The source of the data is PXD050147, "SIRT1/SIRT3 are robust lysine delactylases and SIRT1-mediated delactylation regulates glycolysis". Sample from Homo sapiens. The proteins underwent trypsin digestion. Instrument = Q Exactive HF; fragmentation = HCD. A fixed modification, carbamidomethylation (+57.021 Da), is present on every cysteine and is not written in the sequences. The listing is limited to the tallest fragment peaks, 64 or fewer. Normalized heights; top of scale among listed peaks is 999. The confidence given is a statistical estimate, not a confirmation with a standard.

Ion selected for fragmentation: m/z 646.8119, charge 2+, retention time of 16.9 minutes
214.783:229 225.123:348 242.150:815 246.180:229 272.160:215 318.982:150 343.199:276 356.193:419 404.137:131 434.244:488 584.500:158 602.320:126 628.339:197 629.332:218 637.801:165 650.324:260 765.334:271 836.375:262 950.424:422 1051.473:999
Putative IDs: {"AK(ac)TNADTDGMVK": "98%"}
Molecular formula: C52H89N15O21S | Theoretical neutral mass: 1291.6078 Da | Precursor mass error: +1.1 ppm | Intensity explained: 74% | Cleavages seen: 7 of 11 | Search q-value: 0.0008 | Protein: Dihydrolipoyl dehydrogenase, mitochondrial (DLD, P09622) | Location: 429-440 | Protein's organism: Homo sapiens | Precursor neutral mass: 1291.609 Da | Order not fixed by the main ion series: A1-K2, T7-D8, G9-M10, V11-K12
Assignments: 225.123 = b2-NH3; 242.150 = b2; 246.180 = y2; 272.160 = int(K(ac)T); 343.199 = b3; 434.244 = y4; 637.801 = precursor-H2O++; 650.324 = y6; 765.334 = y7; 836.375 = y8; 950.424 = y9; 1051.473 = y10